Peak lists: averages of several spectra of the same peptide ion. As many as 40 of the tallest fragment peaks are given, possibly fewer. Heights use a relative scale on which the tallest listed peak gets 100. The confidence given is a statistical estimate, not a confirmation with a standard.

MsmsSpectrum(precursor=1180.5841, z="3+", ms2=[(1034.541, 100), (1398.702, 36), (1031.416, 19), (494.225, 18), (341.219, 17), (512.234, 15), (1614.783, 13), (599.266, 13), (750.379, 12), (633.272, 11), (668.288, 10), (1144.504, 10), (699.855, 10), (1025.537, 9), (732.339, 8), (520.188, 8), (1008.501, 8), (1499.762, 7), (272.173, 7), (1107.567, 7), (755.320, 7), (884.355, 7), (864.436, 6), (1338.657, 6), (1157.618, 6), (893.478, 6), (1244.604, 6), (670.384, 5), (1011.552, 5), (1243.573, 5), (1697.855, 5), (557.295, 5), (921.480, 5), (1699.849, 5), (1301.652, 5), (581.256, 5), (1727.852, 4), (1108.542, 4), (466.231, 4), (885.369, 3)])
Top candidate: WSGMAKQYEPHRIN[+0.9840]IIDTPGHVDFTIEVER (moderate, 75%) or WSGMAKQYEPHR[+0.9840]INIIDTPGHVDFTIEVER (very low, 5%) or WSGMAKQ[+0.9840]YEPHRINIIDTPGHVDFTIEVER (very low, 5%)
These differ only in where the modification sits.
Species: Escherichia coli
Fragment matches under the best match:
- y12, 1398.70
- y14, 1614.78
- y13^2+, 750.38
- y12^2+, 699.86
- y8, 1008.50
- y13, 1499.76
- y9, 1107.57
- y15^2+, 864.44
- y7, 893.48
- y11, 1301.65
- b10-17^2+, 581.26
- y15, 1727.85

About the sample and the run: Sampled organism(s): Escherichia coli. Fragmentation by HCD.